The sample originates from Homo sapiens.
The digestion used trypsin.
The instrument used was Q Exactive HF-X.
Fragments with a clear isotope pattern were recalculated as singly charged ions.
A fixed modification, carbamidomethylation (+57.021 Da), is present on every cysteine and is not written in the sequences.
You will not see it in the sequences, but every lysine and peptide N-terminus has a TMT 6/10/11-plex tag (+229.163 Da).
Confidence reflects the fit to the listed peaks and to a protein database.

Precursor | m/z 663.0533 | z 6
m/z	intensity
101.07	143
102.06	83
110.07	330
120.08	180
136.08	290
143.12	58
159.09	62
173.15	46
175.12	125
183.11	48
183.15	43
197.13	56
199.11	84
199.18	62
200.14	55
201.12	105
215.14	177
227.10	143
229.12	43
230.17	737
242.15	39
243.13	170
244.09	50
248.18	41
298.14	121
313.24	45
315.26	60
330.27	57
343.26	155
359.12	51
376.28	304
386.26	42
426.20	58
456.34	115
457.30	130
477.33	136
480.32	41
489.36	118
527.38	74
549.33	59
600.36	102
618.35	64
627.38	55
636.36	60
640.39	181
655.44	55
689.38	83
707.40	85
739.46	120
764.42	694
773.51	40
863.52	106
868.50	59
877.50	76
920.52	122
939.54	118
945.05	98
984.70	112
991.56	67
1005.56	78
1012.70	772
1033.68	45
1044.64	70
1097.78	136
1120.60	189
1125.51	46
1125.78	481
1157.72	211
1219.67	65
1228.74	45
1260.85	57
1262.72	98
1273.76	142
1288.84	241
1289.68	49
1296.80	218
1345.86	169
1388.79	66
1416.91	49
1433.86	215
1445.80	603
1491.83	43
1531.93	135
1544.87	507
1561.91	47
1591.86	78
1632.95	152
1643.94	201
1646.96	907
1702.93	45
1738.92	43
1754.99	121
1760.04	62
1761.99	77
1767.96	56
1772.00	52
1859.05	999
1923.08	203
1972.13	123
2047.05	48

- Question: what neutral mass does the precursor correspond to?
  Computed: 3972.276 Da. Method: (m/z − 1.00728) × 6.

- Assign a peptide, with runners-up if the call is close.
  IIAQKIYGADDIELLPEAQHKAEVYTK
Match probability: 99%

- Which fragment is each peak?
  Imm-Q (101.07); Imm-E (102.06); Imm-H (110.07); Imm-Y (136.08); internal-PE-CO (199.11); internal-DI-CO (201.12); internal-IE-CO (215.14); internal-PE (227.10); internal-DI (229.12); whole tag (230.17); internal-IE (243.13); internal-GAD (244.09); internal-PEA (298.14); a1 (315.26); b1 (343.26); internal-GADD (359.12); y1 (376.28); internal-PEAQ (426.20); b2 (456.34); y2 (477.33); b3 (527.38); y3 (640.39); b4 (655.44); y4 (739.46); y5 (868.50); internal-PEAQHK (920.52); y6 (939.54); b13++ (945.05); a5 (984.70); b5 (1012.70); a6 (1097.78); b6 (1125.78); a7 (1260.85); b7 (1288.84); y7 (1296.80); b8 (1345.86); b9 (1416.91); y8 (1433.86); b10 (1531.93); y9 (1561.91); y10 (1632.95); b11 (1646.96); b12 (1760.04); y11 (1761.99); y12 (1859.05); y13 (1972.13)

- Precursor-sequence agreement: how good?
  The error is +0.4 ppm relative to the theoretical m/z of 663.0531.

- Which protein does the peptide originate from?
  C-1-tetrahydrofolate synthase, cytoplasmic (MTHFD1, P11586), residues 828 to 854.